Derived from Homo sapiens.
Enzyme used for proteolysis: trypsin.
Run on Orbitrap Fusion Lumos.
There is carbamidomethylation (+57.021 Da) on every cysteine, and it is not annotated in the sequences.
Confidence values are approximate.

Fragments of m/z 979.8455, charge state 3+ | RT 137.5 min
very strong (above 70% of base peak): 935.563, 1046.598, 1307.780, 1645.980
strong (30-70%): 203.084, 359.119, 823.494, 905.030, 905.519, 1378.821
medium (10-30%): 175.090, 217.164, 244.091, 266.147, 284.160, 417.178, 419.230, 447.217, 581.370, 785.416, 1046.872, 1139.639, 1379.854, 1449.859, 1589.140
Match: MAVDQDWPSVYPVAAPFKPSAVPLPVR (90%)
Chemical formula: C138H209N33O36S | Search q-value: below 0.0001 | Measured neutral mass: 2936.515 Da
Fragment assignments:
- a2+, 175.090
- b2+, 203.084
- int(DQ), 244.091
- int(PSV-H2O), 266.147
- int(PSV), 284.160
- int(DQD), 359.119
- b4+, 417.178
- y5+, 581.370
- y16++, 823.494
- y17++, 905.030
- y9+, 935.563
- y20++, 1046.598
- y21++, 1139.639
- y12+, 1307.780
- y13+, 1378.821
- y14+, 1449.859
- y16+, 1645.980